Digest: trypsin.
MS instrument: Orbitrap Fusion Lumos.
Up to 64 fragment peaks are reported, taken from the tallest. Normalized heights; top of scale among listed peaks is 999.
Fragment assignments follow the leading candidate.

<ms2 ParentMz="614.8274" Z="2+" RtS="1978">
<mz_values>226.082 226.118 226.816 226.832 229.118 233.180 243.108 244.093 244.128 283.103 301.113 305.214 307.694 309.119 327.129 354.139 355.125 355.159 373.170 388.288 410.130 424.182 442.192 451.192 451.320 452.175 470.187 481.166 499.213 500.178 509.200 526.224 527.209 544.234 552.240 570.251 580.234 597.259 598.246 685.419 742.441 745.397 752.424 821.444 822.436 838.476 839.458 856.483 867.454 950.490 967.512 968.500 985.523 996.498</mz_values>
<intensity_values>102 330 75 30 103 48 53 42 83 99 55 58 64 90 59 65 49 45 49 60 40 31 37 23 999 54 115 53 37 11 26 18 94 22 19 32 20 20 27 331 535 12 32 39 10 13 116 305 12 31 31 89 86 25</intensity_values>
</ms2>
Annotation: 451.320 (y1+) | 685.419 (y3+) | 742.441 (y4+) | 856.483 (y5+) | 985.523 (y6+) | 244.128 (b3+) | 373.170 (b4+) | 544.234 (b6+) | 839.458 (y5-NH3+) | 967.512 (y6-H2O+) | 968.500 (y6-NH3+) | 226.118 (b3-H2O+) | 355.159 (b4-H2O+) | 470.187 (b5-NH3+) | 526.224 (b6-H2O+) | 527.209 (b6-NH3+) | 597.259 (b7-H2O+) | 598.246 (b7-NH3+) | 226.082 (internal-EN-H2O) | 229.118 (internal-VE) | 243.108 (internal-NGA) | 244.093 (internal-EN) | 283.103 (internal-ENG-H2O) | 301.113 (internal-ENG) | 305.214 (intact tag)
Assignment: GSVENGAYK[TMTpro]
Confidence in the match: 0.99
PTMs: a TMTpro tag on K9 | Elemental formula: C47[13C]7H86N12[15N]2O18 | Calculated monoisotopic mass: 1227.6420 Da | Bond coverage: 5 of 8 | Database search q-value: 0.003 | Measured neutral mass: 1227.640 Da | Order taken from the database: G1-V3, A7-Y8